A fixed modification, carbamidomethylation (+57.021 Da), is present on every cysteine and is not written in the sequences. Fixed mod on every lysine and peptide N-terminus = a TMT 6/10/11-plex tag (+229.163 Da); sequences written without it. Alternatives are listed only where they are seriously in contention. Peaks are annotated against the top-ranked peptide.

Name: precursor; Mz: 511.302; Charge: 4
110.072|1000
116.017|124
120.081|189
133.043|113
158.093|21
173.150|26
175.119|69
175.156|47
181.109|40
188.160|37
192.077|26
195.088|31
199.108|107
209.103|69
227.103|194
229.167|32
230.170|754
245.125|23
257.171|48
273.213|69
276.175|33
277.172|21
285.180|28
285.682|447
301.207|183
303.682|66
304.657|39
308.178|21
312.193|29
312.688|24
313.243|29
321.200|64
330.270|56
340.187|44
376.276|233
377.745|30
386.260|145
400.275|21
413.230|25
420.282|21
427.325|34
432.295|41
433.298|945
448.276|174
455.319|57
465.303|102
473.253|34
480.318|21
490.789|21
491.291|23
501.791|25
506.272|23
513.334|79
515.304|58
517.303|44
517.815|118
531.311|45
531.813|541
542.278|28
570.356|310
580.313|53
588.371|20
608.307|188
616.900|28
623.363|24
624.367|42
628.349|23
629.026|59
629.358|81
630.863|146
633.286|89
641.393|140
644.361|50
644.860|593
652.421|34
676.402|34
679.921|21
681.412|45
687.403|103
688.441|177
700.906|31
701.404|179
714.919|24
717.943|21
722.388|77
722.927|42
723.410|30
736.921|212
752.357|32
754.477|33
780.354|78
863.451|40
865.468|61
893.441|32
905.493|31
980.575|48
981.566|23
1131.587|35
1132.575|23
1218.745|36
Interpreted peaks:
* 110.07 = Imm-H
* 120.08 = Imm-F
* 133.04 = Imm-C(cam)
* 181.11 = int(AH-28)
* 195.09 = int(HG)
* 199.11 = int(PE-28)
* 209.10 = int(AH)
* 227.10 = int(PE)
* 230.17 = whole tag
* 273.21 = a1
* 277.17 = y3-17^2
* 285.68 = y3^2
* 301.21 = b1
* 312.69 = y4-17^2
* 321.20 = y4^2
* 340.19 = int(PEI)
* 376.28 = y1
* 377.75 = y5^2
* 420.28 = a2
* 427.33 = int(PK-28)
* 433.30 = y2
* 448.28 = b2
* 455.32 = int(PK)
* 490.79 = y7^2
* 491.29 = y7^2 iso1
* 531.81 = b5^2
* 570.36 = y3
* 580.31 = a3
* 608.31 = b3
* 624.37 = y4-17
* 641.39 = y4
* 644.86 = b7^2
* 681.41 = int(PKPE)
* 701.40 = b8^2
* 717.94 = y9^2
* 736.92 = b9^2
* 754.48 = y5
* 980.58 = y7
Peptide candidates:
* AFCPKPEIAHGK - near certain, 99%
Explained intensity: 71%
Protein: Sushi domain-containing protein (A0ABI7W889)
Protein's organism: Felis catus

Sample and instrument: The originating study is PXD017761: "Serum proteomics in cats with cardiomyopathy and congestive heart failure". The sample was obtained from Felis catus. Sample conditions: material: serum. Proteins were subjected to digestion with trypsin. Instrument for these spectra: Q Exactive.